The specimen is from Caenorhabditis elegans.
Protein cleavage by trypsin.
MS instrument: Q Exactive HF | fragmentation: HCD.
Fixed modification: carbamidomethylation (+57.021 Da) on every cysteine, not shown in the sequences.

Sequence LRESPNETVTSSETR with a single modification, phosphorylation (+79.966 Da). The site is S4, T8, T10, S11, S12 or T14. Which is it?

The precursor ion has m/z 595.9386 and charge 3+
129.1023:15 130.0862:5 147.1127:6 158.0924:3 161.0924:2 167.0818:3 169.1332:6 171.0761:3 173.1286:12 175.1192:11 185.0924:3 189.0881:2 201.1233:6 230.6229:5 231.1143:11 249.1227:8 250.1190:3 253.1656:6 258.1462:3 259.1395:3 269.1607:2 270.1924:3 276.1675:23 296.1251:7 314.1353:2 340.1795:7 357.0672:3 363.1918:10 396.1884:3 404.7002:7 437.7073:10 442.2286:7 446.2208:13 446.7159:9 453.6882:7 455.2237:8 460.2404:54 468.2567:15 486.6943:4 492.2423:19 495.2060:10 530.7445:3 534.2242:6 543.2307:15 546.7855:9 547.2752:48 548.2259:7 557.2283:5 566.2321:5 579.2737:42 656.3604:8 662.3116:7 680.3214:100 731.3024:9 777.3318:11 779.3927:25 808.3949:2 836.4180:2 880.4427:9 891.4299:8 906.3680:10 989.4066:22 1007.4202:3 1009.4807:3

Modification at S4 explains b6 at 777.3318, y8 at 880.4427 and b7 at 906.3680; modification at T8 does not. The observation of y6 at 680.3214, b6 at 777.3318 and y7 at 779.3927 is consistent with S4 and inconsistent with T10. Fits S4, not S11: y5 at 579.2737, y6 at 680.3214 and y7 at 779.3927. The position is S4, as in LRES(+79.97)PNETVTSSETR.

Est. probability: 99%
Peak labels: 158.0924 y1-NH3 | 161.0924 TS-CO internal | 171.0761 TS-H2O internal | 173.1286 TV-CO internal | 175.1192 y1 | 189.0881 TS internal | 201.1233 TV internal | 253.1656 b2-NH3 | 259.1395 y2-NH3 | 270.1924 b2 | 276.1675 y2 | 340.1795 b6-H3PO4 2+ | 404.7002 b7-H3PO4 2+ | 453.6882 b7 2+ | 455.2237 b8-H3PO4 2+ | 468.2567 b4-H3PO4 | 492.2423 y4 | 495.2060 b8-H2O 2+ | 548.2259 b4-H2O | 566.2321 b4 | 579.2737 y5 | 662.3116 y6-H2O | 680.3214 y6 | 777.3318 b6 | 779.3927 y7 | 808.3949 b7-H3PO4 | 880.4427 y8 | 906.3680 b7 | 989.4066 b8-H2O | 1007.4202 b8 | 1009.4807 y9